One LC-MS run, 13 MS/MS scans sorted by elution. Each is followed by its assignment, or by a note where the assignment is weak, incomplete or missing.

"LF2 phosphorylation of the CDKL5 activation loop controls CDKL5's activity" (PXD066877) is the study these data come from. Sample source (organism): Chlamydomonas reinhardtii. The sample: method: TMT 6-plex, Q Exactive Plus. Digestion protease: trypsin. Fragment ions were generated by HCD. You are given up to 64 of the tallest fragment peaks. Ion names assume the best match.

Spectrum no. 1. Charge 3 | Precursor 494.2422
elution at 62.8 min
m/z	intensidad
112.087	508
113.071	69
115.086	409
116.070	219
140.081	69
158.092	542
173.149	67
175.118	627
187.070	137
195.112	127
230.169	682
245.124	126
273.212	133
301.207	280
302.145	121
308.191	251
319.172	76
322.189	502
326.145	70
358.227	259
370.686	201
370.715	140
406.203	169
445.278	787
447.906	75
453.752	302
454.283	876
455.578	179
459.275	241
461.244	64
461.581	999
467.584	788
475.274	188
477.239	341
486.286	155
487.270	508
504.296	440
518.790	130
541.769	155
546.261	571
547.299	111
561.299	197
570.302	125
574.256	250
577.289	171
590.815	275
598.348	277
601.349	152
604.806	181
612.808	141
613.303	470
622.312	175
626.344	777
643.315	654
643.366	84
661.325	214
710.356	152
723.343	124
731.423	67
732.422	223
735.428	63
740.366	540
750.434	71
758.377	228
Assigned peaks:
175.118	y1
319.172	y3
406.203	y4
477.239	y5
301.207	b1
358.227	b2
487.270	b3
643.366	b4
322.189	b4^2
370.715	b5^2
158.092	y1-NH3
245.124	y2-NH3
302.145	y3-NH3
546.261	y6-H3PO4
643.315	y7-H3PO4
740.366	y8-H3PO4
370.686	y8-H3PO4^2
541.769	y11-H3PO4^2
626.344	b4-NH3
453.752	b7-H3PO4^2
561.299	b10-H3PO4^2
273.212	a1
459.275	a3
461.581	prec-H3PO4^3
187.070	internal GE
195.112	internal PP
112.087	immonium R-NH3
230.169	tag ion
Potential peptides:
1) (+229.16)-AGERPPS(+79.97)ASGSR	near certain
Modified residues: a TMT 6/10/11-plex tag on the N-terminus and phosphorylation on S7
Theoretical neutral mass: 1479.7034 Da

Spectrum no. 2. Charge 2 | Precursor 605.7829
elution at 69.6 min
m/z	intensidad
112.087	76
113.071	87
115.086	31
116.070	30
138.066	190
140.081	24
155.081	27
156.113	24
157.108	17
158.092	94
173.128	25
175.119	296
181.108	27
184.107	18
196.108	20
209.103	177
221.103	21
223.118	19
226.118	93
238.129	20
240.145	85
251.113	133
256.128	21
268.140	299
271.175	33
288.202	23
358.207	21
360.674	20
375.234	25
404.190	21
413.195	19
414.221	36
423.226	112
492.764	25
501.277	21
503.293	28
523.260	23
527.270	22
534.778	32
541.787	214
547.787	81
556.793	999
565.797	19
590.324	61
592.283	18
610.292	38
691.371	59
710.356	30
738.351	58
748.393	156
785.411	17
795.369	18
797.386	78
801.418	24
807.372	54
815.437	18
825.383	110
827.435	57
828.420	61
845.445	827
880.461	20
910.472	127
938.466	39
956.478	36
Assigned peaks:
175.119	y1
288.202	y2
375.234	y3
503.293	y4
590.324	y5
691.371	y6
748.393	y7
845.445	y8
423.226	y8^2
501.277	y9^2
157.108	y1-H2O
158.092	y1-NH3
271.175	y2-NH3
358.207	y3-NH3
827.435	y8-H2O
828.420	y8-NH3
414.221	y8-H2O^2
492.764	y9-NH3^2
268.140	b2-H3PO4
523.260	b5-H3PO4
610.292	b6-H3PO4
738.351	b7-H3PO4
825.383	b8-H3PO4
413.195	b8-H3PO4^2
938.466	b9-H3PO4
556.793	prec-H3PO4^2
155.081	internal PG
256.128	internal PGT
112.087	immonium R-NH3
Potential peptides:
1) (+42.01)-S(+79.97)RPGTSQSLR	near certain
Modified residues: acetylation on the N-terminus and phosphorylation on S1
Theoretical neutral mass: 1209.5503 Da
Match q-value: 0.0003

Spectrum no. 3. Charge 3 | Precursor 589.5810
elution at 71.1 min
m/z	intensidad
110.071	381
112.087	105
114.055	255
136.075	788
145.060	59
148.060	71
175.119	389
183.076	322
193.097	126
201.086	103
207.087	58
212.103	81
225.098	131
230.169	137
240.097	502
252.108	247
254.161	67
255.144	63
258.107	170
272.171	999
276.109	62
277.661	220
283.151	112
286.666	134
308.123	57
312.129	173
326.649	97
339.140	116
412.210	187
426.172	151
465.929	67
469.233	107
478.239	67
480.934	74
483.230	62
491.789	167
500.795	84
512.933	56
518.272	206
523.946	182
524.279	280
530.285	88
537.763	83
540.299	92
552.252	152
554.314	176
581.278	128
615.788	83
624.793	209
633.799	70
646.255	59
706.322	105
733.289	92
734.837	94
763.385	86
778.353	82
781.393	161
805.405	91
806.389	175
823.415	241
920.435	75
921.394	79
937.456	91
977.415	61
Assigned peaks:
175.119	y1
272.171	y2
326.649	y5^2
921.394	y8
114.055	b1
201.086	b2
258.107	b3
254.161	y2-H2O
255.144	y2-NH3
554.314	y5-H3PO4
277.661	y5-H3PO4^2
823.415	y8-H3PO4
412.210	y8-H3PO4^2
937.456	y9-H3PO4
469.233	y9-H3PO4^2
537.763	y10-H3PO4^2
581.278	y11-H3PO4^2
624.793	y12-H3PO4^2
706.322	y13-H3PO4^2
734.837	y14-H3PO4^2
778.353	y15-H3PO4^2
183.076	b2-H2O
240.097	b3-H2O
145.060	internal SG
207.087	internal SH-H2O
212.103	internal NP
225.098	internal SH
252.108	internal HN
308.123	internal SGY
312.129	internal SSH
339.140	internal SHN
426.172	internal SSHN
483.230	internal PGDGR
110.071	immonium H
112.087	immonium R-NH3
136.075	immonium Y
Potential peptides:
1) (+42.01)-ASGYSSHNPGDGRS(+79.97)PR	near certain
Modified residues: acetylation on the N-terminus and phosphorylation on S14
Theoretical neutral mass: 1765.7169 Da

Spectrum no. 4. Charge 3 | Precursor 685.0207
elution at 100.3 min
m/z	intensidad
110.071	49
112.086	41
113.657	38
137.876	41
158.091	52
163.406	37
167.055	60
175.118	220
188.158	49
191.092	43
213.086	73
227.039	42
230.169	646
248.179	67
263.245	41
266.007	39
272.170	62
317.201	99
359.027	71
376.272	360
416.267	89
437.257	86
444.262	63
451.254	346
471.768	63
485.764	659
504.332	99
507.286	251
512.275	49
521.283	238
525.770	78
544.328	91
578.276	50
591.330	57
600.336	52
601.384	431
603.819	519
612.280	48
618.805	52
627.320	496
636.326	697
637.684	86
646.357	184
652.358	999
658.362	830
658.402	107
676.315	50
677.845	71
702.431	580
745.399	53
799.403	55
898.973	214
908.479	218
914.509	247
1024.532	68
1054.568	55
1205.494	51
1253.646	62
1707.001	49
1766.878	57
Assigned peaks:
376.272	y1
504.332	y2
601.384	y3
702.431	y4
914.509	y6
317.201	b1
416.267	b2
544.328	b3
745.399	b5
451.254	b6^2
618.805	b9^2
676.315	b10^2
1054.568	y8-H3PO4
485.764	b7-H3PO4^2
521.283	b8-H3PO4^2
1253.646	b10-H3PO4
627.320	b10-H3PO4^2
677.845	b11-H3PO4^2
652.358	prec-H3PO4^3
213.086	internal PD
112.086	immonium R-NH3
230.169	tag ion
Potential peptides:
1) (+229.16)-SVQSNRS(+79.97)APDTPQK(+229.16)	near certain
Modified residues: a TMT 6/10/11-plex tag on the N-terminus, phosphorylation on S7 and a TMT 6/10/11-plex tag on K14
Theoretical neutral mass: 2052.0407 Da
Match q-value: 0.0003

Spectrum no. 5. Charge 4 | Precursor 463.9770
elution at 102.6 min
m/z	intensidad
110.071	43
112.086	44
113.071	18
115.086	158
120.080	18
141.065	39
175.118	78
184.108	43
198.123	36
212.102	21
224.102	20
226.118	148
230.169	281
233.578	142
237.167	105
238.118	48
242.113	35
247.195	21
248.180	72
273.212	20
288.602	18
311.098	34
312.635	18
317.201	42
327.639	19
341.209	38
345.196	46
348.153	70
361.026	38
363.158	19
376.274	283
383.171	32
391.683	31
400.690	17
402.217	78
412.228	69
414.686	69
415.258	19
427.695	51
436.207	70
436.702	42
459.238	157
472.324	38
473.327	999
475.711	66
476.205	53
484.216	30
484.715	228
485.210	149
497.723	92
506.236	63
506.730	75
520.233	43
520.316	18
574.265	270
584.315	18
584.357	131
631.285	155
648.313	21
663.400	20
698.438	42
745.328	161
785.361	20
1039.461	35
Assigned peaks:
376.274	y1
473.327	y2
237.167	y2^2
698.438	y4
345.196	b1
402.217	b2
459.238	b3
574.265	b4
631.285	b5
745.328	b6
584.357	y3-NH3
341.209	y4-NH3^2
317.201	a1
198.123	internal PQ-CO
226.118	internal PQ
230.169	tag ion
Potential peptides:
1) (+229.16)-DGGDGNT(+79.97)ASAPQPK(+229.16)	toss-up
2) (+229.16)-DGGDGNTAS(+79.97)APQPK(+229.16)	long shot
The fragments leave the site open.

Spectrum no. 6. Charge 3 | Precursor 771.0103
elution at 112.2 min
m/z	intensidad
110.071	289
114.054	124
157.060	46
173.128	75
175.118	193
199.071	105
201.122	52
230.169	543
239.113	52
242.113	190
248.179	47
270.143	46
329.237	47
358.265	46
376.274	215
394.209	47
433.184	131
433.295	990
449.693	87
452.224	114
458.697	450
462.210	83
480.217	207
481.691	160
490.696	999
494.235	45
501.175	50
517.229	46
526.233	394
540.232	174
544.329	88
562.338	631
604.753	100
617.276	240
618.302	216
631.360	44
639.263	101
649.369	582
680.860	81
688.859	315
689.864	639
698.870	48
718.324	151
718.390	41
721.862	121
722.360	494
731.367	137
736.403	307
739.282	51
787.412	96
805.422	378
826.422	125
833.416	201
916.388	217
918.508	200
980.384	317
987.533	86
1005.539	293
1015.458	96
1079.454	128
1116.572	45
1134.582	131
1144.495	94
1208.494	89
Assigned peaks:
376.274	y1
433.295	y2
562.338	y3
649.369	y4
736.403	y5
114.054	b1
242.113	b2
480.217	b4
617.276	b5
718.324	b6
433.184	b7^2
980.384	b8
490.696	b8^2
1079.454	b9
540.232	b9^2
1208.494	b10
604.753	b10^2
358.265	y1-H2O
544.329	y3-H2O
631.360	y4-H2O
718.390	y5-H2O
805.422	y6-H3PO4
918.508	y7-H3PO4
1005.539	y8-H3PO4
1134.582	y9-H3PO4
462.210	b4-H2O
916.388	b8-CH4SO
481.691	b8-H2O^2
1015.458	b9-CH4SO
1144.495	b10-CH4SO
639.263	b11-H2O^2
452.224	a4
173.128	internal SL-CO
201.122	internal SL
239.113	internal TH
501.175	internal HTM(+15.99)D
110.071	immonium H
230.169	tag ion
Potential peptides:
1) (+42.01)-AQTHHTM(+15.99)DVESLS(+79.97)SSEGK(+229.16)	likely
2) (+42.01)-AQTHHTM(+15.99)DVES(+79.97)LSSSEGK(+229.16)	long shot
3) (+42.01)-AQTHHTM(+15.99)DVESLSS(+79.97)SEGK(+229.16)	long shot
The fragments leave the site open.

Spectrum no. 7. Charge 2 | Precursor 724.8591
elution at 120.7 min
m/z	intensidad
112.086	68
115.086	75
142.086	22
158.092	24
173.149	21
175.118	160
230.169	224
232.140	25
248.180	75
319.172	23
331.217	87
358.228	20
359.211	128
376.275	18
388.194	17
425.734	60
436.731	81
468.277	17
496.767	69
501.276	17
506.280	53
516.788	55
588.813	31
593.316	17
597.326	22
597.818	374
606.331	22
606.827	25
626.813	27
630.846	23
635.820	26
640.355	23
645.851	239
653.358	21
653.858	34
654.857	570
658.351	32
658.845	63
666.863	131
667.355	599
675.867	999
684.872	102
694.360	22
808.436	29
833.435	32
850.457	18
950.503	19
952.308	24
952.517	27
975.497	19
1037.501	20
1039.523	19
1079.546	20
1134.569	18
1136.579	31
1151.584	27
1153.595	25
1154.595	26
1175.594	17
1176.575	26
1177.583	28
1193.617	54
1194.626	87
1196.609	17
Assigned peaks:
175.118	y1
232.140	y2
319.172	y3
359.211	b1
506.280	b2
593.316	b3
694.360	b4
850.457	b5
425.734	b5^2
158.092	y1-NH3
388.194	y4-H3PO4
501.276	y5-H3PO4
496.767	y9-H3PO4^2
833.435	b5-NH3
516.788	b7-H3PO4^2
588.813	b9-H3PO4^2
331.217	a1
675.867	prec-H3PO4^2
112.086	immonium R-NH3
230.169	tag ion
Potential peptides:
1) (+229.16)-EFSTRLS(+79.97)SGR	near certain
Modified residues: a TMT 6/10/11-plex tag on the N-terminus and phosphorylation on S7
Theoretical neutral mass: 1447.7023 Da
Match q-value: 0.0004

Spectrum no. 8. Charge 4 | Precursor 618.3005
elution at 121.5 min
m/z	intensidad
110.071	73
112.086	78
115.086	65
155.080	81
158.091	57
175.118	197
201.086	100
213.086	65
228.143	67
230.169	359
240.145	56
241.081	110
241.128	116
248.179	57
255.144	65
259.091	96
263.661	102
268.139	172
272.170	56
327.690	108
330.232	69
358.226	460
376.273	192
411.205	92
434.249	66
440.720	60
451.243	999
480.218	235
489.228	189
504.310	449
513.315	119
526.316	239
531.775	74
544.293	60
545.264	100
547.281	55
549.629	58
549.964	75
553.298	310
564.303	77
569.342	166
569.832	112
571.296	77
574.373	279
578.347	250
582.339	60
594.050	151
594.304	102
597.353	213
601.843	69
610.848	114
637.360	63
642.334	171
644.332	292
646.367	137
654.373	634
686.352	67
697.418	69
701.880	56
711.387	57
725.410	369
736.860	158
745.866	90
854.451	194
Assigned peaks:
376.273	y1
574.373	y3
553.298	y7^2
358.226	b1
526.316	b3
597.353	b4
654.373	b5
725.410	b6
854.451	b7
504.310	y7-H3PO4^2
544.293	y7-H2O^2
330.232	a1
697.418	a6
112.086	immonium R-NH3
230.169	tag ion
Potential peptides:
1) (+229.16)-QPAAGAEEAGSS(+79.97)PPRT(+79.97)PTK(+229.16)	very likely
2) (+229.16)-QPAAGAEEAGS(+79.97)SPPRT(+79.97)PTK(+229.16)	long shot
The fragments leave the site open.
Modified residues: a TMT 6/10/11-plex tag on the N-terminus, phosphorylation on S12, phosphorylation on T16 and a TMT 6/10/11-plex tag on K19
Theoretical neutral mass: 2469.1708 Da

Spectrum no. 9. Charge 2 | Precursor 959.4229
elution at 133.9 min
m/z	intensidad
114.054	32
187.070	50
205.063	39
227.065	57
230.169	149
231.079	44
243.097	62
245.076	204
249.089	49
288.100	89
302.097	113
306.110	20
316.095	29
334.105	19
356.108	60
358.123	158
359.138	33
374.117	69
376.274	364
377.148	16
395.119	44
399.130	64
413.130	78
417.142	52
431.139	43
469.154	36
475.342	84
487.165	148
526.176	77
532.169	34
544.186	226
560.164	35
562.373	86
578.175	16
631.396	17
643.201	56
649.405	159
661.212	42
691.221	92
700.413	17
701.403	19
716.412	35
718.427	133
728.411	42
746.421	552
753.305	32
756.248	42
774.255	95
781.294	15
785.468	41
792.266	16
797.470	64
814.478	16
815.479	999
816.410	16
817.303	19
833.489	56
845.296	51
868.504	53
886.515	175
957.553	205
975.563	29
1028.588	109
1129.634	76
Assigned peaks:
376.274	y1
475.342	y2
562.373	y3
649.405	y4
816.410	y5
114.054	b1
243.097	b2
358.123	b3
487.165	b4
544.186	b5
691.221	b6
792.266	b7
631.396	y4-H2O
718.427	y5-H3PO4
815.479	y6-H3PO4
886.515	y7-H3PO4
957.553	y8-H3PO4
1028.588	y9-H3PO4
1129.634	y10-H3PO4
469.154	b4-H2O
526.176	b5-H2O
774.255	b7-H2O
845.296	b8-H2O
187.070	internal EG
205.063	internal GM(+15.99)
227.065	internal ED-H2O
231.079	internal M(+15.99)T-H2O
245.076	internal ED
249.089	internal M(+15.99)T
288.100	internal GM(+15.99)T-H2O
302.097	internal DEG
306.110	internal GM(+15.99)T
316.095	internal EGM(+15.99)-H2O
334.105	internal EGM(+15.99)
356.108	internal EDE-H2O
374.117	internal EDE
377.148	internal GM(+15.99)TA
431.139	internal EDEG
230.169	tag ion
Potential peptides:
1) (+42.01)-AEDEGM(+15.99)TAAAPS(+79.97)SSVK(+229.16)	very likely
Modified residues: acetylation on the N-terminus, oxidation on M6, phosphorylation on S12 and a TMT 6/10/11-plex tag on K16
Theoretical neutral mass: 1916.8277 Da

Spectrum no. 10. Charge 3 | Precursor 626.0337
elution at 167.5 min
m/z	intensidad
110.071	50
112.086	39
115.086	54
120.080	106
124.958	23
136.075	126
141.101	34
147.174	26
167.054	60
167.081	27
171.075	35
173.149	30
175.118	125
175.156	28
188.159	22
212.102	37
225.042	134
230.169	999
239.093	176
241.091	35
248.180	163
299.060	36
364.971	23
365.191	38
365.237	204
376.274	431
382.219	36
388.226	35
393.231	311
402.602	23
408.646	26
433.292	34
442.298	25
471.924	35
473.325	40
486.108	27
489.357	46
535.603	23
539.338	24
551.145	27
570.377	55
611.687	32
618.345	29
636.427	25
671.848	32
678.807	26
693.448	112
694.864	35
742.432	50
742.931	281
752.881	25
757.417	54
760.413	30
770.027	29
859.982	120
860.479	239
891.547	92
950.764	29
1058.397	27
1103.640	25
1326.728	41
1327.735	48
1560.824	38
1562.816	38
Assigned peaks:
376.274	y1
489.357	y2
636.427	y3
693.448	y4
891.547	y6
742.432	y12^2
393.231	b1
618.345	b4
757.417	b5-NH3
365.237	a1
382.219	internal PAGR
112.086	immonium R-NH3
120.080	immonium F
136.075	immonium Y
230.169	tag ion
Potential peptides:
1) (+229.16)-YPAGRPNPTGFLK(+229.16)	near certain
Modified residues: a TMT 6/10/11-plex tag on the N-terminus and a TMT 6/10/11-plex tag on K13
Theoretical neutral mass: 1875.0772 Da
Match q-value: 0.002

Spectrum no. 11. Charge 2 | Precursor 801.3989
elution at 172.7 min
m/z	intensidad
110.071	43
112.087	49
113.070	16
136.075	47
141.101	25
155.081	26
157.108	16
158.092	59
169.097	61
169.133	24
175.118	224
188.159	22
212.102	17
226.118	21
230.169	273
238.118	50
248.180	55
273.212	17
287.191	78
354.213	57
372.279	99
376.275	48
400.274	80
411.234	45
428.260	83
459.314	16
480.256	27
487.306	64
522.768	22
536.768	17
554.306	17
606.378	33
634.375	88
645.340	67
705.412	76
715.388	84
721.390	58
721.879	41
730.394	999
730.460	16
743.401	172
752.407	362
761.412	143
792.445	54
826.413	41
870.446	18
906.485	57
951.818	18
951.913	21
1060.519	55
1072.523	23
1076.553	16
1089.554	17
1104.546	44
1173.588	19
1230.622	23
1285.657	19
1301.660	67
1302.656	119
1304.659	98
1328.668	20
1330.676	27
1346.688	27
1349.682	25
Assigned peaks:
175.118	y1
428.260	y4
287.191	b1
400.274	b2
487.306	b3
634.375	b4
705.412	b5
792.445	b6
906.485	b7
157.108	y1-H2O
158.092	y1-NH3
354.213	y3-NH3
411.234	y4-NH3
870.446	y9-H3PO4
1104.546	y11-H3PO4
1076.553	b9-H3PO4
1230.622	b11-H3PO4
372.279	a2
459.314	a3
606.378	a4
752.407	prec-H3PO4^2
112.087	immonium R-NH3
230.169	tag ion
Potential peptides:
1) (+229.16)-GLSFASNTS(+79.97)GPVR	likely
2) (+229.16)-GLSFASNT(+79.97)SGPVR	long shot
The fragments leave the site open.

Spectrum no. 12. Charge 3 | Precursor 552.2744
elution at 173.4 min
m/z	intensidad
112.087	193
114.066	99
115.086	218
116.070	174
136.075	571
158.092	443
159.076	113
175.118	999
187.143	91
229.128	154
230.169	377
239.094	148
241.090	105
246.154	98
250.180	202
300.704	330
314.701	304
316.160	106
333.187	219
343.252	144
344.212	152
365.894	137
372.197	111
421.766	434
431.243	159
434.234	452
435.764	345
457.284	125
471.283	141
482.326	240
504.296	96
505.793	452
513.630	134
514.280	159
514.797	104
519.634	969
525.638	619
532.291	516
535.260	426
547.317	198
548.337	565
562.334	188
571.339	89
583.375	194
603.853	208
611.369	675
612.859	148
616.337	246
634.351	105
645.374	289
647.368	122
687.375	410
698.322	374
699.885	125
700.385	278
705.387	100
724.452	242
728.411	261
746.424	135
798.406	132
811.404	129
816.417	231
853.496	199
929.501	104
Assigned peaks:
175.118	y1
344.212	b1
431.243	b2
532.291	b3
645.374	b4
746.424	b5
158.092	y1-NH3
372.197	y3-H3PO4
535.260	y4-H3PO4
698.322	y5-H3PO4
811.404	y6-H3PO4
514.280	b3-H2O
728.411	b5-H2O
504.296	a3
112.087	immonium R-NH3
136.075	immonium Y
230.169	tag ion
Potential peptides:
1) (+229.16)-NSTLTLYYS(+79.97)QR	near certain
Modified residues: a TMT 6/10/11-plex tag on the N-terminus and phosphorylation on S9
Theoretical neutral mass: 1653.7966 Da

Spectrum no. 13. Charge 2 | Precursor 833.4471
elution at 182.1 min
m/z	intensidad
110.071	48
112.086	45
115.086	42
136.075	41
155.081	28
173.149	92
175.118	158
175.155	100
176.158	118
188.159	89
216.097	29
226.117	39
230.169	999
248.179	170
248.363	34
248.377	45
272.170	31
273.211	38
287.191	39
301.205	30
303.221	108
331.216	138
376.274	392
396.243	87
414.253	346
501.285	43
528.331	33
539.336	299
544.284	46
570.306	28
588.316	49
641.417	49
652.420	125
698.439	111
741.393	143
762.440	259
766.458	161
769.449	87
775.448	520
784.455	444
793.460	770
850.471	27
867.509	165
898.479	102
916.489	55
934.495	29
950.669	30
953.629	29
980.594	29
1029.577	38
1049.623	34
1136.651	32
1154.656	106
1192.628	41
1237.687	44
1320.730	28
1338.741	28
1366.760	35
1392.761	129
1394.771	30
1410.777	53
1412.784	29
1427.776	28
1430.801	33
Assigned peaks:
376.274	y1
539.336	y2
652.420	y3
766.458	y4
867.509	y5
980.594	y6
1154.656	y8
331.216	b1
1049.623	y7-H2O
1136.651	y8-H2O
1237.687	y9-H3PO4
414.253	b2-H3PO4
501.285	b3-H3PO4
588.316	b4-H3PO4
916.489	b7-H3PO4
1029.577	b8-H3PO4
1192.628	b9-H3PO4
303.221	a1
784.455	prec-H3PO4^2
136.075	immonium Y
230.169	tag ion
Potential peptides:
1) (+229.16)-TT(+79.97)SSLTNIYK(+229.16)	very likely
2) (+229.16)-TTS(+79.97)SLTNIYK(+229.16)	long shot
3) (+229.16)-TTSS(+79.97)LTNIYK(+229.16)	long shot
The fragments leave the site open.
Modified residues: a TMT 6/10/11-plex tag on the N-terminus, phosphorylation on T2 and a TMT 6/10/11-plex tag on K10
Theoretical neutral mass: 1664.8792 Da